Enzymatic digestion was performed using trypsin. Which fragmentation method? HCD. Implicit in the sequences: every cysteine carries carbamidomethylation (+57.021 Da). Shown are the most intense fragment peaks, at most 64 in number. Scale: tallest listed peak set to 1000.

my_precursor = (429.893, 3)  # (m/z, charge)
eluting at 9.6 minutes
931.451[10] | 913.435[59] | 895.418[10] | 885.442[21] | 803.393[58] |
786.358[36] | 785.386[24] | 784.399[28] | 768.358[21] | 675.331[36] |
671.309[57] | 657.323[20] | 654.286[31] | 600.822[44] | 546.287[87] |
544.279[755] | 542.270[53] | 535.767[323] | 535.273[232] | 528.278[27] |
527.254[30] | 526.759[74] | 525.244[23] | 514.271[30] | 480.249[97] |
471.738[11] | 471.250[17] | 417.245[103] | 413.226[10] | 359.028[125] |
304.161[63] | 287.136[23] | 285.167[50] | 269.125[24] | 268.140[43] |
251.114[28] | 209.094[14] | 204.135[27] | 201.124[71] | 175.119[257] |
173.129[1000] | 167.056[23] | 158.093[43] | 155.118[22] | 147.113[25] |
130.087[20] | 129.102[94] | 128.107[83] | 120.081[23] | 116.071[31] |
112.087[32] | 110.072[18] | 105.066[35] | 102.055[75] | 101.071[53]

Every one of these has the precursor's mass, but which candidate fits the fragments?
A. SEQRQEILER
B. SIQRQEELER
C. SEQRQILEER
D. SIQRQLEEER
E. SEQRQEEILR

Answer: B

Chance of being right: 99%
Labelled peaks: 101.071 is imm Q, 102.055 is imm E, 112.087 is imm R-NH3, 158.093 is y1-NH3, 173.129 is a2, 175.119 is y1, 201.124 is b2, 285.167 is internal-QR, 287.136 is y2-NH3, 304.161 is y2, 413.226 is internal-QRQ, 417.245 is y3, 471.738 is y7-NH3++, 480.249 is y7++, 528.278 is y4-H2O, 535.273 is y8-H2O++, 535.767 is y8-NH3++, 542.270 is internal-QRQE, 544.279 is y8++, 546.287 is y4, 600.822 is y9++, 657.323 is y5-H2O, 675.331 is y5, 785.386 is y6-H2O, 786.358 is y6-NH3, 803.393 is y6